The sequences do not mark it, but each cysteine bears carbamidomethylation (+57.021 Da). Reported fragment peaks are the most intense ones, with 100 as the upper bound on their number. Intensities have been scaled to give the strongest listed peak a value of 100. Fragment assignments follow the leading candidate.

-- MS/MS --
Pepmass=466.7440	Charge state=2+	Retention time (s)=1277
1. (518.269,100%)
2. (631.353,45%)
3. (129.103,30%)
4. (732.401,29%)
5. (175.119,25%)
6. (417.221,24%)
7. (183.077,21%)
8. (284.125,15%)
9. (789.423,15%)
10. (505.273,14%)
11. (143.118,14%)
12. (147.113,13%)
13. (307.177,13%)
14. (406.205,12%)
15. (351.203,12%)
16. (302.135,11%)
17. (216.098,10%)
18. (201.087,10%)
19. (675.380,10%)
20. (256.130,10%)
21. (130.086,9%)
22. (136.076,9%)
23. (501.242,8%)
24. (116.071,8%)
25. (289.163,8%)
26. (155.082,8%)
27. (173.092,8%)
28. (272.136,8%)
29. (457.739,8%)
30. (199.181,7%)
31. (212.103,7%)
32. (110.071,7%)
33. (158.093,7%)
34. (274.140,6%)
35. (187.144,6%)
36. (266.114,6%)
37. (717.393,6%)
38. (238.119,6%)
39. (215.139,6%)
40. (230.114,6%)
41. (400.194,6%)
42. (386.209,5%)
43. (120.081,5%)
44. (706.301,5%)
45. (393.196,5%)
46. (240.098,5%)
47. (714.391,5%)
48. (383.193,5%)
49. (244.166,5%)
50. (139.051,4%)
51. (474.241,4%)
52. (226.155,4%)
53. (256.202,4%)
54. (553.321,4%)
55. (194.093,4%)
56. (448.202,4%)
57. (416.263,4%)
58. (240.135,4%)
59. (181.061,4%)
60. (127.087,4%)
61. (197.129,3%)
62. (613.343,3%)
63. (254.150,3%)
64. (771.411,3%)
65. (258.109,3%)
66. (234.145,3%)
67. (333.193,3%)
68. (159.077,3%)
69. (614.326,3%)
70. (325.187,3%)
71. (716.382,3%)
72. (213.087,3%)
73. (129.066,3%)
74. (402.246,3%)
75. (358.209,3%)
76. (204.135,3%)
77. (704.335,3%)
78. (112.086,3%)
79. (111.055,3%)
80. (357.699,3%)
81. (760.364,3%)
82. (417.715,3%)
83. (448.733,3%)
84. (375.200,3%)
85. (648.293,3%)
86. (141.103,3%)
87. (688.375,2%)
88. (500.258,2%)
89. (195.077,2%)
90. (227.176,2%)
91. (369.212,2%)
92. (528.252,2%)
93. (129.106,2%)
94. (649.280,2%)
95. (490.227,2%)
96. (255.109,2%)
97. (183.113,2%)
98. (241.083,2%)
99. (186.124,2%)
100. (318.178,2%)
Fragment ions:
m/z 175.119: y1 +R
m/z 289.163: y2 +N
m/z 417.221: y3 +Q
m/z 518.269: y4 +T
m/z 631.353: y5 +L
m/z 732.401: y6 +T
m/z 789.423: y7 +G
m/z 201.087: b2 +[+42.0106]-TG
m/z 302.135: b3 +T
m/z 158.093: y1-NH3
m/z 272.136: y2-NH3
m/z 400.194: y3-NH3
m/z 500.258: y4-H2O
m/z 501.242: y4-NH3
m/z 613.343: y5-H2O
m/z 614.326: y5-NH3
m/z 307.177: y5-H2O++
m/z 714.391: y6-H2O
m/z 357.699: y6-H2O++
m/z 771.411: y7-H2O
m/z 386.209: y7-H2O++
m/z 183.077: b2-H2O
m/z 284.125: b3-H2O
m/z 116.071: a1
m/z 173.092: a2
m/z 274.140: a3
m/z 457.739: p-H2O++
m/z 159.077: internal GT
m/z 187.144: internal TL-CO
m/z 197.129: internal TL-H2O
m/z 212.103: internal TQ-H2O
m/z 215.139: internal TL
m/z 230.114: internal TQ
m/z 112.086: Imm-R-NH3
ID: [+42.0106]-TGTLTQNR, probability 0.99
PTMs: acetylation on the N-terminus
Theoretical neutral mass: 931.4723 Da
Share of listed intensity explained: 56%
Order taken from the database: none

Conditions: organism=Homo sapiens. Conditions of this sample: clinical group: histologically normal; time: adult; material: retina; extract: SDS-PAGE gel protein fractionation; method: gel fractionation, LTQ Orbitrap Elite; fraction: 07. Digestion was done with trypsin. Fragmentation by HCD.